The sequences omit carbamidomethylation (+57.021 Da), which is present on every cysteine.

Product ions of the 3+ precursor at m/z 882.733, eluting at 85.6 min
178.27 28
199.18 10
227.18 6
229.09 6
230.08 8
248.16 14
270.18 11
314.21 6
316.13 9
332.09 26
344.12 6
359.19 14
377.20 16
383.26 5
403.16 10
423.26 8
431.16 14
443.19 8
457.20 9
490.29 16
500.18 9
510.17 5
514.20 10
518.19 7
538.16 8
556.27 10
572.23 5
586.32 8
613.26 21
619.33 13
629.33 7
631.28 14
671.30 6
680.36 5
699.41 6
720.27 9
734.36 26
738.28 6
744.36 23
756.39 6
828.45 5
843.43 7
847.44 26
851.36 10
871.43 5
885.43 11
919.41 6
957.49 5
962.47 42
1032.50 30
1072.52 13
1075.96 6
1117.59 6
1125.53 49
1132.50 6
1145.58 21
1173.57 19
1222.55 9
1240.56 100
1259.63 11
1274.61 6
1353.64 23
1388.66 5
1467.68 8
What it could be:
  DCM[+31.9898]VSLIVDNNLDYDLDEIETK, 85%
  anything else, 15%
Chemical formula: C110H176N26O45S2
Theoretical neutral mass: 2645.1724 Da
Share of listed intensity explained: 52%
Species: Saccharomyces cerevisiae
Observed mass: 2645.177 Da
Residues whose order the peaks leave open: D1-V4, S5-L6, V8-N10, T21-K22
Peak labels: 1240.56 -> y10+, 1125.53 -> y9+, 962.47 -> y8+, 847.44 -> y7+, 734.36 -> y6+, 1353.64 -> y11+, 490.29 -> y4+, 377.20 -> y3+, 248.16 -> y2+, 359.19 -> y3-H2O+, 619.33 -> y5+, 199.18 -> LI-CO internal, 851.36 -> b7+, 720.27 -> b6-H2O+, 1222.55 -> y10-H2O+, 457.20 -> DNNL internal, 538.16 -> b4+, 443.19 -> VDNN internal, 230.08 -> DN internal, 1467.68 -> y12+, 229.09 -> NN internal, 344.12 -> DNN internal, 738.28 -> b6+, 227.18 -> LI internal, 314.21 -> SLI internal, 510.17 -> a4+

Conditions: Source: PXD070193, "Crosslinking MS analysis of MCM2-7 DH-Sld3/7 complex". Species sampled: Saccharomyces cerevisiae. Proteolysis was carried out with trypsin. These spectra were measured on Orbitrap Fusion Lumos.